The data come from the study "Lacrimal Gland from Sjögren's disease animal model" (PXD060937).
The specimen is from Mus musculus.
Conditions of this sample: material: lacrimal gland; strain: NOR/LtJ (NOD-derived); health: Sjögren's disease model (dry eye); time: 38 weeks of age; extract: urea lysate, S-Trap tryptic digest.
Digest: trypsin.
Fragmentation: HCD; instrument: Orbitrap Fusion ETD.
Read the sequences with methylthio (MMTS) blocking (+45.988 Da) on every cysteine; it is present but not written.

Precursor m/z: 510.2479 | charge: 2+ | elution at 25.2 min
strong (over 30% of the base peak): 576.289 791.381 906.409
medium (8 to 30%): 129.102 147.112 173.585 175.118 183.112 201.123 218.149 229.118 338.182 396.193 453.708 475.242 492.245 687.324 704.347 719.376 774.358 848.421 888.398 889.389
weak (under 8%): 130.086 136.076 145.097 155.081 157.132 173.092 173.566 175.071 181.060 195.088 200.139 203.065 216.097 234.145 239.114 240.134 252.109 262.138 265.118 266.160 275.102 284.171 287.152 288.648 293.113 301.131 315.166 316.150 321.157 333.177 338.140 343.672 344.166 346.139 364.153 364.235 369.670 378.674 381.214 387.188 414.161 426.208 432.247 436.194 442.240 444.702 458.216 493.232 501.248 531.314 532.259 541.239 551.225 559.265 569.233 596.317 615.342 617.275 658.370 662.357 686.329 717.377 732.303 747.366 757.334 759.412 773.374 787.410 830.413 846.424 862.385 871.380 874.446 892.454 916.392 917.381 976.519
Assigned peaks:
  175.118 y(1) +R
  338.182 y(2) +Y
  475.242 y(3) +H
  576.289 y(4) +T
  288.648 y(4)^2
  704.347 y(5) +Q
  791.381 y(6) +S
  396.193 y(6)^2
  906.409 y(7) +D
  453.708 y(7)^2
  229.118 b(2) +ID
  316.150 b(3) +S
  321.157 y(2)-17
  458.216 y(3)-17
  559.265 y(4)-17
  687.324 y(5)-17
  343.672 y(5)-18^2
  344.166 y(5)-17^2
  773.374 y(6)-18
  774.358 y(6)-17
  387.188 y(6)-18^2
  888.398 y(7)-18
  444.702 y(7)-18^2
  201.123 a(2)
  501.248 prec-18^2
  175.071 DS-28 internal
  203.065 DS internal
  216.097 SQ internal
  239.114 TH internal
  301.131 HY internal
  136.076 imm(Y)
Candidate: IDSQTHYR
Estimated confidence: 99%
Mods: none
Elemental formula: C43H66N14O15
Calculated monoisotopic mass: 1018.4832 Da
Cleavages seen: 7 of 7
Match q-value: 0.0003
Taxon: Mus musculus
Measured neutral mass: 1018.481 Da